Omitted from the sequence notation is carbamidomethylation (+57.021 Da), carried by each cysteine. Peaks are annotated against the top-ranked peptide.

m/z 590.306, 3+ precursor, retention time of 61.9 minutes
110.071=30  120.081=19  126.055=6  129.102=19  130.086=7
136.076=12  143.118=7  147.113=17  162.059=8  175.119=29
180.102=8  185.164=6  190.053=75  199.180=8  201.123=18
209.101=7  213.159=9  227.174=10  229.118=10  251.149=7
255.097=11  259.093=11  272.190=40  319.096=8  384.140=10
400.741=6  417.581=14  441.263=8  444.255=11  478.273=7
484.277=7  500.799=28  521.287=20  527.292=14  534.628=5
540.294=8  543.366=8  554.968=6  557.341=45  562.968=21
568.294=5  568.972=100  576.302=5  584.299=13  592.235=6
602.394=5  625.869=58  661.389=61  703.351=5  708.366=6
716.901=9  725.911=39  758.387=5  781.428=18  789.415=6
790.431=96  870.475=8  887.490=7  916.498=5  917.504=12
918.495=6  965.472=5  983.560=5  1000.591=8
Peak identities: y1 175.119 | y4++ 272.190 | y7++ 400.741 | y8++ 444.255 | y9 1000.591 | y9++ 500.799 | y10++ 557.341 | y11++ 625.869 | y12++ 661.389 | y12+++ 441.263 | y13++ 725.911 | y13+++ 484.277 | y14++ 790.431 | y14+++ 527.292 | b1 190.053 | b2 319.096 | y8-NH3 870.475 | y9-NH3 983.560 | y13-H2O++ 716.901 | y14-H2O++ 781.428 | b2-CH4SO 255.097 | b3-CH4SO 384.140 | b5-CH4SO 592.235 | a1 162.059 | parent-CH4SO+++ 568.972 | parent-H2O+++ 584.299 | internal VL-CO 185.164 | internal LL-CO 199.180 | internal LS 201.123 | internal AH 209.101 | internal VL 213.159 | internal LL 227.174 | internal HL 251.149 | internal EE 259.093 | imm H 110.071
Peptide: (+42.01)-M(+15.99)EEAHLLSAADVLRR
Match probability: 99%
PTMs: acetylation on the N-terminus and oxidation on M1 | Formula: C74H125N23O25S | Calculated monoisotopic mass: 1767.8938 Da | Bonds covered: 10 of 14 | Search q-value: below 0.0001 | Observed mass: 1767.896 Da | Order not shown by the fragments: A9-D11, V12-R14

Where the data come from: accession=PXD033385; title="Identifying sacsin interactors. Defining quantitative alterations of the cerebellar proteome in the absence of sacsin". The study covers Homo sapiens and Mus musculus. Experimental condition: strain: C57BL/6; material: cerebellum; genotype: Sacs knockout; extract: whole tissue lysate (8 M urea); method: Orbitrap Exploris 480. Proteolysis was carried out with trypsin. The data were collected using HCD fragmentation.